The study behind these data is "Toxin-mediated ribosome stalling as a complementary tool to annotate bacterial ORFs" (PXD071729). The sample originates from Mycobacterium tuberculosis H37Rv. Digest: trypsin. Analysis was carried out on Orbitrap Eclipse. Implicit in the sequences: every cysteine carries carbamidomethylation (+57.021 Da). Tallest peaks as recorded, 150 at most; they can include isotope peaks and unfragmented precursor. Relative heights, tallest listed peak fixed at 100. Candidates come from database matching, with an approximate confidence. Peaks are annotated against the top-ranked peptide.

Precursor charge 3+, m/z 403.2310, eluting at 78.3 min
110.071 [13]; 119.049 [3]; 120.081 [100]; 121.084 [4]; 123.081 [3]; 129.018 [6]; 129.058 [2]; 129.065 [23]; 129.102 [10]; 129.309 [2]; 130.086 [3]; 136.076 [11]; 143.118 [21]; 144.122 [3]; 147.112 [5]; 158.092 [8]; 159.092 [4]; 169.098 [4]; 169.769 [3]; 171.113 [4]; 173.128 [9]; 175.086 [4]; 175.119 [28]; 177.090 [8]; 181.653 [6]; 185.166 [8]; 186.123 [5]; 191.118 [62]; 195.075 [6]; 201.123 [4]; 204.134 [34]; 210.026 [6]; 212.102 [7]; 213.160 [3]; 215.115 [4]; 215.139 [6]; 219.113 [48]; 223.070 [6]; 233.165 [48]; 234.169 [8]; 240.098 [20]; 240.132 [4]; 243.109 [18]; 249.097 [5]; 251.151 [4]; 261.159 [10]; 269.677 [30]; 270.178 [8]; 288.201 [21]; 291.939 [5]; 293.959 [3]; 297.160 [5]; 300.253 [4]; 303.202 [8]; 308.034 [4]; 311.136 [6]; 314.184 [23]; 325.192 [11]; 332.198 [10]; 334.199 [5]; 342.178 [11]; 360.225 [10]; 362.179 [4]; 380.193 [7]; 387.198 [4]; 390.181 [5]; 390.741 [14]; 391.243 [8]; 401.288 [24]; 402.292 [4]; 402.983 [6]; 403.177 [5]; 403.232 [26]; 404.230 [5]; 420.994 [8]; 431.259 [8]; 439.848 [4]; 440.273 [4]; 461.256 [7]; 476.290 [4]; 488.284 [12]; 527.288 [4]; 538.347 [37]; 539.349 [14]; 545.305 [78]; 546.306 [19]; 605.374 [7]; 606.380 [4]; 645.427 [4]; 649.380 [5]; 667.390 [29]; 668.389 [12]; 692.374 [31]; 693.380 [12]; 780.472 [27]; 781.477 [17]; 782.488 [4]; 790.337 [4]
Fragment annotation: 110.07 imm(H), 158.09 y1-NH3, 175.12 y1, 240.10 b2-H2O, 269.68 y4 2+, 270.18 y4 2+ isotope, 288.20 y2, 311.14 b3-H2O, 325.19 y5-H2O 2+, 334.20 y5 2+, 380.19 int. LEH, 390.74 y6 2+, 391.24 y6 2+ isotope, 401.29 y3, 402.29 y3 isotope, 403.23 parent 3+, 440.27 y7 2+, 538.35 y4, 539.35 y4 isotope, 649.38 y5-H2O, 667.39 y5, 668.39 y5 isotope, 780.47 y6, 781.48 y6 isotope
ID: EQAVLEHLLR - confident
Mods: none | Explained intensity: 31% | Backbone bonds with an ion: 7 of 9 | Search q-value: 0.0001 | Source protein: Possible magnesium chelatase (Rv0958, P71552) | Protein positions: 356-365 | Taxon: Mycobacterium tuberculosis | Order taken from the database: E1-A3